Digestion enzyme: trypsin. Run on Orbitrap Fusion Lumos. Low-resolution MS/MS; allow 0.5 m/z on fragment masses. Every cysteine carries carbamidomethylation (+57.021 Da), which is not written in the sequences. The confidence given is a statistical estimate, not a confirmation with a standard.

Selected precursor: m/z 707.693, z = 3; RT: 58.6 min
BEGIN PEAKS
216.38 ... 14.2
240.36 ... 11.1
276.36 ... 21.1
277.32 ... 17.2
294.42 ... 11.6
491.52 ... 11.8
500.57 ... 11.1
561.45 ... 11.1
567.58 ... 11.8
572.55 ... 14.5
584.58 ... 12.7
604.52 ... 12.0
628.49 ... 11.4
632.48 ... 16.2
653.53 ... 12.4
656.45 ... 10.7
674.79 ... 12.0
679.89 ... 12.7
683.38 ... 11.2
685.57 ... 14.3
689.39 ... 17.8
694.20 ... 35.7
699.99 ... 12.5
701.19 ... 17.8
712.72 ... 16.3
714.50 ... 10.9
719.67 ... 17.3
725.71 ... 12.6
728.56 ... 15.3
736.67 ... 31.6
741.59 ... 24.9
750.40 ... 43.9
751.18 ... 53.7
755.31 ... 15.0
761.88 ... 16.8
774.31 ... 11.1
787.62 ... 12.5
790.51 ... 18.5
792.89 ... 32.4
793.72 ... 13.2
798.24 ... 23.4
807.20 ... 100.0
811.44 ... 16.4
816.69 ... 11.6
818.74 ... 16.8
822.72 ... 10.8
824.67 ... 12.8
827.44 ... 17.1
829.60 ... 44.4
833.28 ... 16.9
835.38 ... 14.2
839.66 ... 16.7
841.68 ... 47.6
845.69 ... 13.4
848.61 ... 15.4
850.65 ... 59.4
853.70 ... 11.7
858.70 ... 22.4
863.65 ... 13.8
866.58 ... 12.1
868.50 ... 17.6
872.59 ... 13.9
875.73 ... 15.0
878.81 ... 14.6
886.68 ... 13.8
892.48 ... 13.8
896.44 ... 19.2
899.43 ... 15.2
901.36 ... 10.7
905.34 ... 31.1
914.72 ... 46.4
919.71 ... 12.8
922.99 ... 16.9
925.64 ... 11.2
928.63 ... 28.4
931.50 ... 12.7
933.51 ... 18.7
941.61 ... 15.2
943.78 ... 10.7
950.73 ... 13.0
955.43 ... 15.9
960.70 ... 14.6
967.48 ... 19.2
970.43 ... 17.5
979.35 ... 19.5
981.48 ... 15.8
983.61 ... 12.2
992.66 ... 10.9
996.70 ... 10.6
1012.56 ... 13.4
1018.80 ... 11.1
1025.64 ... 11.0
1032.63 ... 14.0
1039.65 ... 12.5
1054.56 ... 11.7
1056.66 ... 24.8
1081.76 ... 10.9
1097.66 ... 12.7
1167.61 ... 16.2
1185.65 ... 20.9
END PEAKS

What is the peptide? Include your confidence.
TSKESVSKHLCELLSQQF
Confidence in the match: confident, 98%

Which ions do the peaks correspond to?
ion	m/z
b(14)++	807.20
b(15)++	850.65
b(15)-H2O++	841.68
b(16)++	914.72
y(14)-H2O++ or b(8)-H2O	829.60
b(13)++	750.40
b(12)++	694.20
b(10)	1097.66